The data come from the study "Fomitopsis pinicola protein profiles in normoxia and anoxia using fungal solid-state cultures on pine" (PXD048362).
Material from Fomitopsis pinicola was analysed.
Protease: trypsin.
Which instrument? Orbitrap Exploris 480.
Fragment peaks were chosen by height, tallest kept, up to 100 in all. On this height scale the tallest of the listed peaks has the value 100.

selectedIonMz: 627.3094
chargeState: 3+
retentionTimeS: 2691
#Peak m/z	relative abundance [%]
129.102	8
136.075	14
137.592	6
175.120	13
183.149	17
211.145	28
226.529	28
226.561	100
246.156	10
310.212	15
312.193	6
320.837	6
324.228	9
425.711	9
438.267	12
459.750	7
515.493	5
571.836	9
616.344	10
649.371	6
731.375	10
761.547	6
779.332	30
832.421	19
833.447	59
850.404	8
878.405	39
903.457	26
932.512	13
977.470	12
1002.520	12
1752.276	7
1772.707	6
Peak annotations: y(1)+ (175.120), y(5)+ (616.344), y(6)+ (731.375), y(7)+ (832.421), y(8)+ (903.457), y(9)+ (1002.520), b(7)+ (779.332), b(8)+ (878.405), b(9)+ (977.470), a(8)+ (850.404), immonium Y (136.075)
Likeliest peptide: DSGRAEYVVATDEQALR 0.90
Cleavages seen: 7 of 16 | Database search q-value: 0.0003 | Order taken from the database: D1-Y7, E13-L16